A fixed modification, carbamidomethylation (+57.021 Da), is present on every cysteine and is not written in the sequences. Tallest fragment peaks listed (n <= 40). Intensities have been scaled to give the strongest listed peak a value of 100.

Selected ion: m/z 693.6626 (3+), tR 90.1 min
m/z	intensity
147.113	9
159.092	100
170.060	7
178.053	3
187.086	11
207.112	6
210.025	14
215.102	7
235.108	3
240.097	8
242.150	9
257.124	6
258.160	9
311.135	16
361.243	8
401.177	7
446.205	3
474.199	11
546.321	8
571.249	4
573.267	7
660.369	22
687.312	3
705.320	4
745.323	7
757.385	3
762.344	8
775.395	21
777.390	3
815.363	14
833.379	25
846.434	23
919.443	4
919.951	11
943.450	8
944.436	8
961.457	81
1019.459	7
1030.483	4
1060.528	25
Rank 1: QQAYVDGAWVDADNGQTIK - 99%
PTMs: none | Molecular formula: C90H135N25O32 | Monoisotopic mass: 2077.9705 Da | Precursor error: -2.2 ppm | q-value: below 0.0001 | Organism: Pseudomonas aeruginosa
Peak annotations:
147.113	9	y1
159.092	100	Imm-W
170.060	7	?
178.053	3	?
187.086	11	?
207.112	6	int. AY-CO
210.025	14	?
215.102	7	int. VD
235.108	3	int. AY
240.097	8	b2-NH3
242.150	9	?
257.124	6	b2
258.160	9	?
311.135	16	b3-NH3
361.243	8	y3
401.177	7	int. NGQT
446.205	3	?
474.199	11	b4-NH3
546.321	8	y5
571.249	4	?
573.267	7	b5-NH3
660.369	22	y6
687.312	3	b6-H2O
705.320	4	b6
745.323	7	?
757.385	3	y7-H2O
762.344	8	b7
775.395	21	y7
777.390	3	?
815.363	14	b8-H2O
833.379	25	b8
846.434	23	y8
919.443	4	?
919.951	11	?
943.450	8	y9-H2O
944.436	8	y9-NH3
961.457	81	y9
1019.459	7	b9
1030.483	4	?
1060.528	25	y10

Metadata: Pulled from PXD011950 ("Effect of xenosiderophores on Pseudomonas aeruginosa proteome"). The sample material stems from Pseudomonas aeruginosa PAO1. The sample: strain: PAO1; material: cell lysate; medium: iron-starvation medium. The proteins underwent trypsin digestion. The instrument in this experiment was Q Exactive.